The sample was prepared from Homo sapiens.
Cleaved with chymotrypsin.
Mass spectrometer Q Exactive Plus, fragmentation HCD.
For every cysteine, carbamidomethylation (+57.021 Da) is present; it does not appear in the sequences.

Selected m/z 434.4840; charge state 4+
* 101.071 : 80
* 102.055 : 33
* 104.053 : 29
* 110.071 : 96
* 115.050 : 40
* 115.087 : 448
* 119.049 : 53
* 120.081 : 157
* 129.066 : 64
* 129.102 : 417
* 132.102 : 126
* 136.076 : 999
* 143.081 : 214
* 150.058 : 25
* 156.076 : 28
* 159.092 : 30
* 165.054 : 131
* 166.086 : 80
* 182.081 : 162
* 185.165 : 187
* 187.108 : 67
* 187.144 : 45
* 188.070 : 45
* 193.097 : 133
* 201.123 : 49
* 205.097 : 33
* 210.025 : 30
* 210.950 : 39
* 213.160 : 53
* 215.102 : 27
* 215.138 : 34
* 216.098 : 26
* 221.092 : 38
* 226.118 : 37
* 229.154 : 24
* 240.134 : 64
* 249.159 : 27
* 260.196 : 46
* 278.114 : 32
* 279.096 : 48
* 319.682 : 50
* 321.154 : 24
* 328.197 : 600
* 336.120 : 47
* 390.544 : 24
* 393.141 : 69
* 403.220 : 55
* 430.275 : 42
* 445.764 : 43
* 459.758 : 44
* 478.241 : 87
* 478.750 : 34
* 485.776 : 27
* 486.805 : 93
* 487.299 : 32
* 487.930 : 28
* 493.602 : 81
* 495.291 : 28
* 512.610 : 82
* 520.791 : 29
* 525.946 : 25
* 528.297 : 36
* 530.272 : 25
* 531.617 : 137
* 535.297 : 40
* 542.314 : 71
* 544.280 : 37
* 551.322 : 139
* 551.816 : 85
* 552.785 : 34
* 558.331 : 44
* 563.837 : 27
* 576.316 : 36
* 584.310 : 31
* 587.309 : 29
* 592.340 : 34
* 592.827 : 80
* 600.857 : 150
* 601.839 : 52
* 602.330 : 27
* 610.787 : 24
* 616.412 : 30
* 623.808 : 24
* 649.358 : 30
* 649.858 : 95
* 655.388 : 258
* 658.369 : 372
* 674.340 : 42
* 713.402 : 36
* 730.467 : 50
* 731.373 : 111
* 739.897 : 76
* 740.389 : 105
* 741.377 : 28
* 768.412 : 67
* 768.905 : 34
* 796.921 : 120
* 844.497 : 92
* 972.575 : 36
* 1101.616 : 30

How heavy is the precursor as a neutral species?
1733.907 Da, obtained as 4 × (m/z − 1.00728).

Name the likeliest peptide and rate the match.
AAGGYDVEKNNSRIKL
Match probability: 0.99

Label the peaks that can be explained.
101.071	AG-CO internal
102.055	imm(E)
115.050	GG internal
115.087	a2
129.066	AG internal
132.102	y1
136.076	imm(Y)
143.081	b2
187.108	DV-CO internal
187.144	y3^2
193.097	GY-CO internal
215.102	DV internal
221.092	GY internal
260.196	y2
278.114	GGY internal
279.096	YD internal
336.120	GYD internal
393.141	GGYD internal
486.805	y8^2
493.602	y12^3
512.610	y13^3
531.617	y14^3
542.314	y9-H2O^2
551.322	y9^2
592.340	y10-NH3^2
600.857	y10^2
616.412	y5
649.358	y11-H2O^2
649.858	y11-NH3^2
658.369	y11^2
739.897	y12^2
768.412	y13^2
796.921	y14^2
844.497	y7